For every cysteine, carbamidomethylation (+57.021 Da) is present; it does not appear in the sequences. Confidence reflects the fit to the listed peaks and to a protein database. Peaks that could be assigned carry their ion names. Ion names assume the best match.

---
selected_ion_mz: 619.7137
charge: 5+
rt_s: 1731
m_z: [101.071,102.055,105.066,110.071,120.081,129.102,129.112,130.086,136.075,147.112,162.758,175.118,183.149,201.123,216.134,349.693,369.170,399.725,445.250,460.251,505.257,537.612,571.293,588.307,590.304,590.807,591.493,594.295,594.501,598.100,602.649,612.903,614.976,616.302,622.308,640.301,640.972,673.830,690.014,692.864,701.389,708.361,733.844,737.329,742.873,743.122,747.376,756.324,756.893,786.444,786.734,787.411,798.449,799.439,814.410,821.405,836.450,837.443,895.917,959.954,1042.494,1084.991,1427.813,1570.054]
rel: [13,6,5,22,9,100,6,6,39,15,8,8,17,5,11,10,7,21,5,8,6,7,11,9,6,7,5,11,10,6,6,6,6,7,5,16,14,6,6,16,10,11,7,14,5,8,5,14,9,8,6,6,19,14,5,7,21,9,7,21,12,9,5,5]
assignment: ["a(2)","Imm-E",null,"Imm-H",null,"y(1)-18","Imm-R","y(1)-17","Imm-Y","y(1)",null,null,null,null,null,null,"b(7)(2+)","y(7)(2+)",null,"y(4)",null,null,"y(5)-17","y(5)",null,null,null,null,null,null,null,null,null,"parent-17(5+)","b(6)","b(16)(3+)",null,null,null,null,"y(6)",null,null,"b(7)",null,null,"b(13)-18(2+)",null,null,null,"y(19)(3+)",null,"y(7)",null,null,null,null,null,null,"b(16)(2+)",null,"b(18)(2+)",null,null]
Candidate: GAHAREDYKVRIDEYDYSKPIQGQQK 90%
Calculated mass: 3093.5268 Da
Bonds covered: 9 of 25
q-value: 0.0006
Protein match: Succinate dehydrogenase [ubiquinone] flavoprotein subunit, mitochondrial (SDHA, P31040)
Stretches of unproven order: G1-E6, Y8-D16, Y17-S18, G23-Q25

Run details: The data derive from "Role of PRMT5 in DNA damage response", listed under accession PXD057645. Sample origin: Homo sapiens. Digestion: trypsin. Measured on Orbitrap Exploris 240 (HCD).